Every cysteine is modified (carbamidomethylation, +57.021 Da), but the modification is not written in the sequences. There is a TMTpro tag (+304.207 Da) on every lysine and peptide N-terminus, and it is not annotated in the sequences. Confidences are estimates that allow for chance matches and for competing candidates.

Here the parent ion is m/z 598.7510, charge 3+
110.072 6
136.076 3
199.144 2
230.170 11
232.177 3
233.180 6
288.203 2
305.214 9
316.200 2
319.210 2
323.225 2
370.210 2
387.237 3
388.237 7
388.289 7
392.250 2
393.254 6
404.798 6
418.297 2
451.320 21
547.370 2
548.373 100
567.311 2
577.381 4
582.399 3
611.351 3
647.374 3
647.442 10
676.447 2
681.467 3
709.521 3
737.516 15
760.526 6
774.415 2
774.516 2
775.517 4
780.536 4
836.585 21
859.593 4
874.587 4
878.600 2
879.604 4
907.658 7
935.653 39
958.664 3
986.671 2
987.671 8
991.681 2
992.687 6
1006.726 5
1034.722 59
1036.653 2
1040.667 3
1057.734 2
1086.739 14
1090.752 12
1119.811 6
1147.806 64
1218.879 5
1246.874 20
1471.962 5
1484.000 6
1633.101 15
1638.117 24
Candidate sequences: {"KVVVLVPK": "high, 99%"}
Chemical formula: C67[13C]21H155N13[15N]6O18
Theoretical neutral mass: 1793.2324 Da
Share of listed intensity explained: 65%
Bond coverage: 7 of 7
Taxon: Python bivittatus
Fragment assignments:
- 548.373: y2
- 1147.806: b5
- 1034.722: b4
- 935.653: b3
- 451.320: y1
- 836.585: b2
- 1246.874: b6
- 737.516: b1
- 647.442: y3
- 305.214: tag ion
- 907.658: a3
- 760.526: y4
- 1119.811: a5
- 1006.726: a4
- 1218.879: a6
- 859.593: y5
- 709.521: a1
- 958.664: y6
- 1057.734: y7
- 199.144: internal VV

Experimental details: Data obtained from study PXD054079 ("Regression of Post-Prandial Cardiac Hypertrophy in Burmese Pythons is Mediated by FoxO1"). The sample was taken from Python bivittatus. Digestion: trypsin. Instrument: Q Exactive HF-X. The peak lists were processed by MaxQuant, which moves fragments of known charge to their 1+ m/z.